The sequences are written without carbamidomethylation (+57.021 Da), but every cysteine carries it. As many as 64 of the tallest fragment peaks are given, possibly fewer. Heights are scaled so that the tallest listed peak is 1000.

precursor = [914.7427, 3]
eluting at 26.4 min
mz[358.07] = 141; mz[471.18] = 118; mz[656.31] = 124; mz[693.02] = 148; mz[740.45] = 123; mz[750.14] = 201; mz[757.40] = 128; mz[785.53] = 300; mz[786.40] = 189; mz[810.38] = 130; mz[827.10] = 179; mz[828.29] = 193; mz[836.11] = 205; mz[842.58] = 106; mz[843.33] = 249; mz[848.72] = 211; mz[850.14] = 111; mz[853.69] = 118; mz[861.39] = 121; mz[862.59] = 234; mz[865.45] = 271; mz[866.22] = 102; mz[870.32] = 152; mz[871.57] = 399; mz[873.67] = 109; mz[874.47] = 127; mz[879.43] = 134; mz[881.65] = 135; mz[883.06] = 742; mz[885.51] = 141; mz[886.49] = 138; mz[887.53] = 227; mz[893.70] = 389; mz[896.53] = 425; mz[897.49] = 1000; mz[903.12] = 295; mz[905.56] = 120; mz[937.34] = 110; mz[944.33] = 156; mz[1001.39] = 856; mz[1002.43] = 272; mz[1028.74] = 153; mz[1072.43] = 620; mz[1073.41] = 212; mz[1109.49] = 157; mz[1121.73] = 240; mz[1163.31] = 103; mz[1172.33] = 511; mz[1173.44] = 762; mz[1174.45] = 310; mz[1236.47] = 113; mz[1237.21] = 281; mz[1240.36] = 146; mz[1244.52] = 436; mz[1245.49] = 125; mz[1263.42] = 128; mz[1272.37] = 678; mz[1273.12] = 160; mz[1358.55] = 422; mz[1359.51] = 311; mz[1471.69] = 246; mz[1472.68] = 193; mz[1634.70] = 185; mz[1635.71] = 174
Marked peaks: 843.33 [y6]; 944.33 [y7 +T]; 1001.39 [y8 +G]; 1072.43 [y9 +A]; 1173.44 [y10 +T]; 1244.52 [y11 +A]; 1358.55 [y12 +N]; 1471.69 [y13 +L]; 1634.70 [y14 +Y]; 1028.74 [y18^2+]; 1121.73 [y20^2+ +GE]; 1172.33 [y21^2+ +T]; 1236.47 [y22^2+ +E]; 1272.37 [y23^2+ +A]; 848.72 [y23^3+]; 693.02 [b13^2+]; 750.14 [b14^2+ +N]; 785.53 [b15^2+ +A]; 836.11 [b16^2+ +T]; 871.57 [b17^2+ +A]; 896.53 [b9-18]; 897.49 [b9-17]; 827.10 [b16-18^2+]; 862.59 [b17-18^2+]; 1002.43 [y8 isotope]; 1073.41 [y9 isotope]; 1174.45 [y10 isotope]; 1245.49 [y11 isotope]; 1359.51 [y12 isotope]; 1472.68 [y13 isotope]; 1635.71 [y14 isotope]
Candidate: AQAETGEVKGHYLNATAGTCEEM[Oxidation]MK
Probability: 0.50
Could also be: AQAETGEVKGHYLNATAGTCEEMM[Oxidation]K (confidence 0.45)
These differ only in where the modification sits.
Protein's organism: Chlamydomonas reinhardtii
Precursor neutral mass: 2741.206 Da

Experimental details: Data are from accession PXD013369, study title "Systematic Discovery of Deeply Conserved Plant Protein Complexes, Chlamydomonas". Taxonomy: Chlamydomonas reinhardtii. Experimental condition: run type: fraction series; material: whole cells; fraction: 50. For digestion, trypsin was used. These are CID spectra. The fragment scans are low resolution (about ±0.5 m/z).